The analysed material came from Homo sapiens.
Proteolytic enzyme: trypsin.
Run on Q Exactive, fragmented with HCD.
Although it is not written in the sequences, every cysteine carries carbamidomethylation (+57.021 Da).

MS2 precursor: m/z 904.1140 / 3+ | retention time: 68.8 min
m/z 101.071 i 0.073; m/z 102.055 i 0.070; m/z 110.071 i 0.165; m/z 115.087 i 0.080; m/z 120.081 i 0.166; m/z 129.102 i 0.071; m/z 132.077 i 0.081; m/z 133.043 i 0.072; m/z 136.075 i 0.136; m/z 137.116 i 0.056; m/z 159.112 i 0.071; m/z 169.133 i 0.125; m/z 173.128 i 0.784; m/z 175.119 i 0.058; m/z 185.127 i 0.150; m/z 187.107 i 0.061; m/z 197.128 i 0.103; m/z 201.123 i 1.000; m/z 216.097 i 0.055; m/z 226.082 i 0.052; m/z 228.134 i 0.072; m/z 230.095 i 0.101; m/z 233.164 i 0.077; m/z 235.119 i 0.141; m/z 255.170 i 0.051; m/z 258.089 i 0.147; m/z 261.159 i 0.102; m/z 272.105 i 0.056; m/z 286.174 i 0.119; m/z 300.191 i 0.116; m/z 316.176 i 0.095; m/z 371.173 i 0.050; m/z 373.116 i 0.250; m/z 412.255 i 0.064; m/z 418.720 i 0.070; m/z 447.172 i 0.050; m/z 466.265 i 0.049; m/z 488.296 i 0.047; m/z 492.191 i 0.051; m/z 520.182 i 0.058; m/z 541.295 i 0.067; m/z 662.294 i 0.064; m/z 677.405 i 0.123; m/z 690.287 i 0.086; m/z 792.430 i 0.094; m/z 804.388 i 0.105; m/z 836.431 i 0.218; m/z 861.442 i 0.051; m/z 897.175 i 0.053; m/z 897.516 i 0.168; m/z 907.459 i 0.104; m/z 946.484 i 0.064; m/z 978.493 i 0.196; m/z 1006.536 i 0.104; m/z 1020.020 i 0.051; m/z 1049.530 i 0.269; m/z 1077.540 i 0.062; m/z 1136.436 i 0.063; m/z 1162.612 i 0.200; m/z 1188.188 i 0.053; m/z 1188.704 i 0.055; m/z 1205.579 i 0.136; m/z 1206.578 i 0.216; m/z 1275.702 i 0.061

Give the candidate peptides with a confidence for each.
- TVVPCDFGLSTEEILAADDK[+8.0142]ELNR[+10.0083], confident, 99%

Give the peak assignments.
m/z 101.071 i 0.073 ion ?; m/z 102.055 i 0.070 ion imm. E; m/z 110.071 i 0.165 ion ?; m/z 115.087 i 0.080 ion ?; m/z 120.081 i 0.166 ion imm. F; m/z 129.102 i 0.071 ion ?; m/z 132.077 i 0.081 ion ?; m/z 133.043 i 0.072 ion imm. C(cam); m/z 136.075 i 0.136 ion ?; m/z 137.116 i 0.056 ion ?; m/z 159.112 i 0.071 ion ?; m/z 169.133 i 0.125 ion internal-VP-CO; m/z 173.128 i 0.784 ion a2; m/z 175.119 i 0.058 ion ?; m/z 185.127 i 0.150 ion y1; m/z 187.107 i 0.061 ion ?; m/z 197.128 i 0.103 ion internal-VP; m/z 201.123 i 1.000 ion b2; m/z 216.097 i 0.055 ion ?; m/z 226.082 i 0.052 ion ?; m/z 228.134 i 0.072 ion internal-LN; m/z 230.095 i 0.101 ion internal-PC-CO; m/z 233.164 i 0.077 ion ?; m/z 235.119 i 0.141 ion ?; m/z 255.170 i 0.051 ion ?; m/z 258.089 i 0.147 ion internal-PC; m/z 261.159 i 0.102 ion ?; m/z 272.105 i 0.056 ion ?; m/z 286.174 i 0.119 ion ?; m/z 300.191 i 0.116 ion b3; m/z 316.176 i 0.095 ion ?; m/z 371.173 i 0.050 ion ?; m/z 373.116 i 0.250 ion internal-PCD; m/z 412.255 i 0.064 ion y3; m/z 418.720 i 0.070 ion ?; m/z 447.172 i 0.050 ion internal-STEE; m/z 466.265 i 0.049 ion ?; m/z 488.296 i 0.047 ion ?; m/z 492.191 i 0.051 ion ?; m/z 520.182 i 0.058 ion internal-PCDF; m/z 541.295 i 0.067 ion y4; m/z 662.294 i 0.064 ion ?; m/z 677.405 i 0.123 ion y5; m/z 690.287 i 0.086 ion internal-PCDFGL; m/z 792.430 i 0.094 ion y6; m/z 804.388 i 0.105 ion y21+++; m/z 836.431 i 0.218 ion ?; m/z 861.442 i 0.051 ion y15++; m/z 897.175 i 0.053 ion ?; m/z 897.516 i 0.168 ion ?; m/z 907.459 i 0.104 ion y7; m/z 946.484 i 0.064 ion y17++; m/z 978.493 i 0.196 ion y8; m/z 1006.536 i 0.104 ion ?; m/z 1020.020 i 0.051 ion y18++; m/z 1049.530 i 0.269 ion y9; m/z 1077.540 i 0.062 ion y19++; m/z 1136.436 i 0.063 ion ?; m/z 1162.612 i 0.200 ion y10; m/z 1188.188 i 0.053 ion ?; m/z 1188.704 i 0.055 ion ?; m/z 1205.579 i 0.136 ion ?; m/z 1206.578 i 0.216 ion b22++; m/z 1275.702 i 0.061 ion y11